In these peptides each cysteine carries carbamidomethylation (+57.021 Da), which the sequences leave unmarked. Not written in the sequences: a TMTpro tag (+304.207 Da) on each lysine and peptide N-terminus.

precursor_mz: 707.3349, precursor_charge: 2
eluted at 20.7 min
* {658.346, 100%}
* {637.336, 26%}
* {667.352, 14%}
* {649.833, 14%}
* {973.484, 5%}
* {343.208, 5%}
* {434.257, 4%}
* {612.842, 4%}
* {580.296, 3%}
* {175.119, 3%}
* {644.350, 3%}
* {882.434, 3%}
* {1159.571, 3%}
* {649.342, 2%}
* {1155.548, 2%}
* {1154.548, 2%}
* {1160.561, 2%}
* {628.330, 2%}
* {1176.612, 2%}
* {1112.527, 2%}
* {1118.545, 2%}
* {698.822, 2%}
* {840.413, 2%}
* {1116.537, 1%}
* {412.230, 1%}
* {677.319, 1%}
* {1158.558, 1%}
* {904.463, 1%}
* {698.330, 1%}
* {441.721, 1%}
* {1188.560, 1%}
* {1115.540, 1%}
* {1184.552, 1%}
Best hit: EGPCRS(ph)PAR
Assignment confidence: confident
Modified residues: phosphorylation on S6
Molecular formula: C48[13C]7H94N17[15N]2O20PS
Precursor mass error: -0.3 ppm
Bonds covered: 4 of 8
From protein: Zinc finger protein 837 (ZNF837, Q96EG3)
Protein's organism: Homo sapiens
Measured neutral mass: 1412.655 Da
Residues the ladder does not order: G2-R5, P7-A8
Ions assigned: 658.35 precursor-H3PO4++, 973.48 b6-H3PO4, 343.21 y3, 434.26 b1, 175.12 y1, 882.43 y8-H3PO4, 698.82 precursor-NH3++, 412.23 y4-H3PO4, 904.46 b5, 698.33 precursor-H2O++, 441.72 y8-H3PO4++

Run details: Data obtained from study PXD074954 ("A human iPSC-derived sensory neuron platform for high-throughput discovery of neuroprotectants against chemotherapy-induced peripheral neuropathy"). The sample is from Homo sapiens. Experimental condition: run type: fraction series; extract: Fe-NTA phosphopeptide enrichment; fraction: 19. Proteins were subjected to digestion with trypsin. Precursors were fragmented using HCD; instrument: Orbitrap Ascend.